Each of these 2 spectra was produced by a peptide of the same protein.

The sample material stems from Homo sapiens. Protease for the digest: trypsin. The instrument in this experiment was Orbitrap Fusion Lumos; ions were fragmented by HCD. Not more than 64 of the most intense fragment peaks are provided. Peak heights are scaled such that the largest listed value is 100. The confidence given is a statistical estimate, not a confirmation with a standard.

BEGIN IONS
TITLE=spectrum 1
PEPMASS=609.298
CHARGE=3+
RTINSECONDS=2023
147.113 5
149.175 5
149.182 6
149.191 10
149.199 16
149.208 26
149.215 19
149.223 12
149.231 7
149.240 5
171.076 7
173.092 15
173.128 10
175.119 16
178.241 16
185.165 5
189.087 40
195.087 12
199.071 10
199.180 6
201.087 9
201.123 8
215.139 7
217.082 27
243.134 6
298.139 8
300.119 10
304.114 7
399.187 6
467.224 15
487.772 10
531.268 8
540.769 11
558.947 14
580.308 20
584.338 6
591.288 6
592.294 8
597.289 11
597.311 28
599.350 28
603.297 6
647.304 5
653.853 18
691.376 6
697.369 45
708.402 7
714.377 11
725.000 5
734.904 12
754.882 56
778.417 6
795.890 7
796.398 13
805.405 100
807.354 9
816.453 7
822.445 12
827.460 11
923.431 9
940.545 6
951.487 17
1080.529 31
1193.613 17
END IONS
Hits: {"DTTDSLLEENKIYER": "99%"}
Peak annotations: y1+ (175.12); y3+ (467.22); y4+ (580.31); y5+ (708.40); y6+ (822.45); y7+ (951.49); y8+ (1080.53); y8++ (540.77); y9+ (1193.61); y9++ (597.31); y10++ (653.85); y11++ (697.37); y12++ (754.88); y13++ (805.41); b2+ (217.08); y5-NH3+ (691.38); y13-H2O++ (796.40); b2-H2O+ (199.07); b3-H2O+ (300.12); a2+ (189.09); prec-H2O+++ (603.30); int SL-CO (173.13); int SL (201.12); int LE-CO (215.14); int LE (243.13); int TDS (304.11)

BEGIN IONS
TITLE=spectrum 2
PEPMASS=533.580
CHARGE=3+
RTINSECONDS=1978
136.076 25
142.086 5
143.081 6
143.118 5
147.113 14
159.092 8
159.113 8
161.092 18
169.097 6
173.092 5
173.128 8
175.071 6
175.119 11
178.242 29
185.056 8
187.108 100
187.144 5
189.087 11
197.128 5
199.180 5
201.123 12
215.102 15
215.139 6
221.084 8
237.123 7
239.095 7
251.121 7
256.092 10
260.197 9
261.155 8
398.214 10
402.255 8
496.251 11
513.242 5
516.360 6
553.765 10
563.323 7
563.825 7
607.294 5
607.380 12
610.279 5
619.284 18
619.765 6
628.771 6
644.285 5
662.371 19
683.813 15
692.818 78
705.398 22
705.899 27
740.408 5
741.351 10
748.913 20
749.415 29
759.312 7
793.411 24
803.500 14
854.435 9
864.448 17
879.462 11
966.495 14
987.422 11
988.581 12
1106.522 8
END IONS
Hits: {"DVFMDHLDIDHNK": "99%"}
Peak annotations: y1+ (147.11); y2+ (261.16); y3+ (398.21); y4+ (513.24); y6+ (741.35); y7+ (854.44); y8++ (496.25); y9+ (1106.52); y9++ (553.77); y10++ (619.28); y11++ (692.82); b2+ (215.10); y10-H2O++ (610.28); y11-H2O++ (683.81); a2+ (187.11)

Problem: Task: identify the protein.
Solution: Filaggrin (FLG, P20930).